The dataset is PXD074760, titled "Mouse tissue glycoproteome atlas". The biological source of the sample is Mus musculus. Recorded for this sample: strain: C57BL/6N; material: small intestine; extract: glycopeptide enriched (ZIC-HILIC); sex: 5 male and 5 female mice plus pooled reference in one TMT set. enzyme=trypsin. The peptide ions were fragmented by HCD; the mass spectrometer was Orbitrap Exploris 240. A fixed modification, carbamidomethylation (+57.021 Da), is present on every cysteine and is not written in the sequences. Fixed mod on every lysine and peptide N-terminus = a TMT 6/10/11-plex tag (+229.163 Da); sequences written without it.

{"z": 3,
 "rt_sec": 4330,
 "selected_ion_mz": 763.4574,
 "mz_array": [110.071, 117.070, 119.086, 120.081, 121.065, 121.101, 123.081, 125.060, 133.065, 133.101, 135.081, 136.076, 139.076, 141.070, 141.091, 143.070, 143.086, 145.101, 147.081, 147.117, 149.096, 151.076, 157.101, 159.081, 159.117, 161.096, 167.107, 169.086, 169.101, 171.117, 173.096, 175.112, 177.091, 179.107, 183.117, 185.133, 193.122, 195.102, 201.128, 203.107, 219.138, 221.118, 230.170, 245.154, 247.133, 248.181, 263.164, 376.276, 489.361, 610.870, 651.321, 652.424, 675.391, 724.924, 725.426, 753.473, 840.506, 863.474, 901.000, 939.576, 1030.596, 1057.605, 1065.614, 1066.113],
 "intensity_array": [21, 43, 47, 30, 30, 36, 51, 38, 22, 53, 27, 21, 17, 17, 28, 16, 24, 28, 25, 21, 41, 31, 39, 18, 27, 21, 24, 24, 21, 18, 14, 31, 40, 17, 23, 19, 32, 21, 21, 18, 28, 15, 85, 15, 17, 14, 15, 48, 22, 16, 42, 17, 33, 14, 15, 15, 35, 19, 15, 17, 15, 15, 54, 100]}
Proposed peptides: {"YEEIVKEVSTYIK": "99%"}
Modifications: only the fixed ones
Formula: C98[13C]12H177N18[15N]3O30
Theoretical neutral mass: 2287.3284 Da
Mass error: +9.6 ppm
Matched intensity: 22%
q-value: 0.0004
Source protein: Elongation factor 1-alpha 1 (Eef1a1, P10126)
Position in protein: 167-179
Taxon: Mus musculus
Measured neutral mass: 2287.350 Da
Peaks accounted for: imm. Y (136.076) | tag ion (230.170) | y1 (376.276) | y2 (489.361) | b6++ (610.870) | b3 (651.321) | y3 (652.424) | b7++ (675.391) | b8++ (724.924) | b8++ isotope (725.426) | y4 (753.473) | y5 (840.506) | b5 (863.474) | y6 (939.576)